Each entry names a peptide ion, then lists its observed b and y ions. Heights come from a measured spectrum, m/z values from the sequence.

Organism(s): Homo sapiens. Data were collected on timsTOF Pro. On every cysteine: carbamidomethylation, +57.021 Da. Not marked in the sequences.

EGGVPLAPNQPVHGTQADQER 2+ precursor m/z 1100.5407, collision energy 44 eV
<pre>
432.220:100 <y3>
624.335:87 <b7>
847.390:100 <y7>
904.412:100 <y8>
1576.746:91 <y14>
</pre>

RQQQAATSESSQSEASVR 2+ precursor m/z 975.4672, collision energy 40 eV
<pre>
432.257:100 <y4>
541.284:24 <b4>
612.321:46 <b5>
950.454:80 <y9>
1000.481:66 <b9>
</pre>

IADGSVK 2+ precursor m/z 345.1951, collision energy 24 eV
<pre>
246.181:72 <y2>
333.213:66 <y3>
390.235:84 <y4>
505.262:69 <y5>
576.299:100 <y6>
</pre>

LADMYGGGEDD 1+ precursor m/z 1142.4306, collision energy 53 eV
<pre>
249.072:25 <y2>
300.155:31 <b3>
378.114:21 <y3>
431.196:31 <b4>
435.136:30 <y4>
492.157:45 <y5>
549.179:70 <y6>
594.259:81 <b5>
651.281:33 <b6>
708.302:50 <b7>
712.242:100 <y7>
765.324:35 <b8>
843.283:48 <y8>
894.366:47 <b9>
958.309:25 <y9>
1009.393:32 <b10>
1029.347:4 <y10>
</pre>